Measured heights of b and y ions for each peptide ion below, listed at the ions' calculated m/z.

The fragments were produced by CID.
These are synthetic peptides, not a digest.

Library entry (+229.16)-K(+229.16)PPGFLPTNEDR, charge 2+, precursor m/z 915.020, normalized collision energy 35
(290.146,200) y2 | (549.857,100) b6(2+)
(587.428,7700) b1 | (621.809,300) y11(2+)
(684.481,200) b2 | (731.332,1000) y6
(770.450,200) b10(2+) | (827.964,900) b11(2+)
(838.555,200) b4 | (844.416,400) y7
(985.624,500) b5 | (991.484,100) y8
(1048.506,1000) y9 | (1098.708,1000) b6
(1145.559,400) y10 | (1242.611,10000) y11
(1539.894,300) b10 | (1654.921,1200) b11

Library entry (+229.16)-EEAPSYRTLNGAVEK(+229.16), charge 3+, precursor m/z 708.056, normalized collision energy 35
(302.697,192) y3(2+) | (359.213,2115) b1
(376.276,3076) y1 | (423.748,192) y6(2+)
(488.255,4614) b2 | (505.318,3269) y2
(530.814,769) y8(2+) | (531.775,1731) b7(2+)
(559.292,3845) b3 | (582.298,769) b8(2+)
(604.387,2886) y3 | (608.864,577) y9(2+)
(638.840,577) b9(2+) | (656.345,961) b4
(675.424,6538) y4 | (690.396,2500) y10(2+)
(695.862,2307) b10(2+) | (724.373,961) b11(2+)
(732.445,2886) y5 | (733.912,1346) y11(2+)
(743.377,1538) b5 | (759.891,1923) b12(2+)
(782.438,5190) y12(2+) | (809.425,3269) b13(2+)
(817.957,10000) y13(2+) | (846.488,1923) y6
(873.947,4231) b14(2+) | (882.478,7114) y14(2+)
(906.441,1154) b6 | (959.572,1346) y7
(1060.620,1154) y8 | (1062.542,192) b7

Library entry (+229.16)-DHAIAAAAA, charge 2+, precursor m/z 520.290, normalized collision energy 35
(333.692,200) b4(2+) | (369.211,1200) b5(2+)
(374.203,100) y5 | (404.729,4500) b6(2+)
(440.248,10000) b7(2+) | (475.766,7100) b8(2+)
(487.287,100) y6 | (553.293,100) b3
(666.377,500) b4 | (737.414,300) b5
(808.451,400) b6 | (879.489,100) b7

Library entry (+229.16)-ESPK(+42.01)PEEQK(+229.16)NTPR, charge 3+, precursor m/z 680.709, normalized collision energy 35
(272.172,900) y2 | (357.205,200) b4(2+)
(359.213,3000) b1 | (373.219,500) y3
(405.732,100) b5(2+) | (422.764,300) y5(2+)
(446.245,3000) b2 | (470.253,400) b6(2+)
(487.262,5801) y4 | (543.298,500) b3
(551.314,8101) y7(2+) | (598.803,100) b8(2+)
(615.836,400) y8(2+) | (664.362,2700) y9(2+)
(713.403,5801) b4 | (749.415,1100) y10(2+)
(777.432,2500) b9(2+) | (797.941,7998) y11(2+)
(810.456,300) b5 | (834.454,3799) b10(2+)
(841.457,10000) y12(2+) | (844.520,600) y5
(884.978,3899) b11(2+) | (933.504,4800) b12(2+)
(939.498,3301) b6 | (972.579,500) y6
(1068.541,2000) b7 | (1101.621,600) y7
(1196.600,300) b8 | (1230.664,100) y8
(1327.717,2100) y9

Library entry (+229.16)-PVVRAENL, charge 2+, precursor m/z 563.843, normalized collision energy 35
(246.145,300) y2 | (327.223,200) b1
(341.234,1300) b4(2+) | (376.753,600) b5(2+)
(400.735,200) y7(2+) | (426.291,1300) b2
(441.274,6499) b6(2+) | (446.225,200) y4
(498.295,10000) b7(2+) | (525.360,2300) b3
(602.326,400) y5 | (681.461,200) b4
(701.394,800) y6 | (800.462,500) y7
(881.541,200) b6 | (995.584,100) b7

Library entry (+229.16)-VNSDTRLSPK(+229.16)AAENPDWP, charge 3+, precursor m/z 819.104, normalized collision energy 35
(645.341,9523) b4 | (720.870,476) y11(2+)
(746.388,476) b5 | (757.315,476) y6
(778.962,953) b10(2+) | (849.999,476) b12(2+)
(905.986,10000) y14(2+) | (914.520,1906) b13(2+)
(963.500,476) y15(2+) | (971.542,1906) b14(2+)
(1064.037,476) y17(2+) | (1077.581,5238) b16(2+)
(1170.621,476) b17(2+)

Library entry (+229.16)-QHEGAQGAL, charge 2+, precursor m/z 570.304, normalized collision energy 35
(341.180,900) b4(2+) | (358.229,100) b1
(376.698,400) b5(2+) | (388.219,200) y4
(440.727,3501) b6(2+) | (459.256,100) y5
(469.238,6099) b7(2+) | (495.288,800) b2
(504.757,10000) b8(2+) | (516.278,100) y6
(624.330,400) b3 | (645.320,200) y7
(681.352,200) b4 | (752.389,1100) b5
(782.379,100) y8 | (880.447,200) b6

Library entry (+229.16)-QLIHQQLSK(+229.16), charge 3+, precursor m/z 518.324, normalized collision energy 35
(232.158,100) y2(2+) | (288.700,400) y3(2+)
(358.229,200) b1 | (361.232,2200) b4(2+)
(376.276,2400) y1 | (416.758,900) y5(2+)
(425.261,7500) b5(2+) | (463.308,7202) y2
(471.313,1000) b2 | (485.288,1899) y6(2+)
(489.290,10000) b6(2+) | (545.832,3401) b7(2+)
(576.392,5898) y3 | (584.397,3301) b3
(589.348,800) b8(2+) | (598.372,800) y8(2+)
(704.450,3501) y4 | (721.456,4199) b4
(832.509,400) y5 | (849.514,300) b5

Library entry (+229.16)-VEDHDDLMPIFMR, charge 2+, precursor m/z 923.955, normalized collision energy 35
(306.159,300) y2 | (329.239,1100) b1
(453.228,300) y3 | (458.281,1700) b2
(470.714,900) b6(2+) | (511.762,100) y8(2+)
(527.256,800) b7(2+) | (566.312,200) y4
(573.308,10000) b3 | (592.776,500) b8(2+)
(637.805,200) y10(2+) | (641.303,400) b9(2+)
(663.365,3201) y5 | (695.318,200) y11(2+)
(697.845,500) b10(2+) | (710.367,1000) b4
(759.839,300) y12(2+) | (771.379,600) b11(2+)
(794.405,1000) y6 | (825.394,5400) b5
(836.899,500) b12(2+) | (907.489,8101) y7
(940.421,5898) b6 | (1022.516,5498) y8
(1053.505,1801) b7 | (1137.543,1100) y9
(1184.546,3101) b8 | (1274.602,8101) y10
(1281.598,200) b9 | (1389.629,1200) y11
(1394.682,400) b10 | (1518.672,1100) y12
(1541.751,200) b11 | (1672.791,800) b12

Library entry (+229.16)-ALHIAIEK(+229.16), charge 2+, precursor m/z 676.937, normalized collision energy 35
(301.207,3501) b1 | (345.223,200) y4(2+)
(376.276,5000) y1 | (401.765,200) y5(2+)
(414.291,5000) b2 | (470.295,800) y6(2+)
(489.303,600) b7(2+) | (505.318,3999) y2
(526.837,400) y7(2+) | (551.350,7402) b3
(618.402,3601) y3 | (664.434,6401) b4
(689.440,10000) y4 | (735.471,3301) b5
(802.524,6001) y5 | (848.556,2200) b6
(939.582,5801) y6 | (977.598,3000) b7
(1052.667,2600) y7